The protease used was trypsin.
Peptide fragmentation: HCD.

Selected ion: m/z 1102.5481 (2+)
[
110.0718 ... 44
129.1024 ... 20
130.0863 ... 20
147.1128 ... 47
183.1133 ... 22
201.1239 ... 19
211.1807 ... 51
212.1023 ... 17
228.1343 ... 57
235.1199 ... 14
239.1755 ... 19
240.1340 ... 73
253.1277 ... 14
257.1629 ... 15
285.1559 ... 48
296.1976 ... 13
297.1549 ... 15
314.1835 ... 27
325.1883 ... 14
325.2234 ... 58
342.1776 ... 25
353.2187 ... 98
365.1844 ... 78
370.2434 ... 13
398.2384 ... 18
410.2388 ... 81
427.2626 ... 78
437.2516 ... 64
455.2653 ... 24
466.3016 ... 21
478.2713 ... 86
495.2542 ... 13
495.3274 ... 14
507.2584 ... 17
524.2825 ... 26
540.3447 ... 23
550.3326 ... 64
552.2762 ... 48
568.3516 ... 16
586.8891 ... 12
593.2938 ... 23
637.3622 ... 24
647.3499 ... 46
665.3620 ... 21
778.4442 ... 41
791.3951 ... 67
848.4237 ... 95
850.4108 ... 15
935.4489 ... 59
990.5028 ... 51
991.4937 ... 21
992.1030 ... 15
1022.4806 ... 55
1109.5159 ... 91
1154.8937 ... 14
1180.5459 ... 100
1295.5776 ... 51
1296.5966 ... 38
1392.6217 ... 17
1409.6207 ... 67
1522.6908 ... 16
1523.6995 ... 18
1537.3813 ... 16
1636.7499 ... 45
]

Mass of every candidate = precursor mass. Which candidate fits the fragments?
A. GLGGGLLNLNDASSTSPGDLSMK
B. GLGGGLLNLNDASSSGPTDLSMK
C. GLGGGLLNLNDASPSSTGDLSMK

It is B, GLGGGLLNLNDASSSGPTDLSMK.

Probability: 99%
Labelled peaks:
147.1128 y1
365.1844 y3
478.2713 y4
593.2938 y5
791.3951 y7
848.4237 y8
935.4489 y9
1022.4806 y10
1109.5159 y11
1180.5459 y12
1295.5776 y13
1409.6207 y14
1522.6908 y15
1636.7499 y16
228.1343 b3
285.1559 b4
342.1776 b5
455.2653 b6
568.3516 b7
129.1024 y1-H2O
130.0863 y1-NH3
437.2516 b6-H2O
550.3326 b7-H2O
665.3620 b8-NH3
778.4442 b9-NH3
257.1629 a4
314.1835 a5
183.1133 internal LS-H2O
201.1239 internal LS
398.2384 internal GLLN
1523.6995 y15+i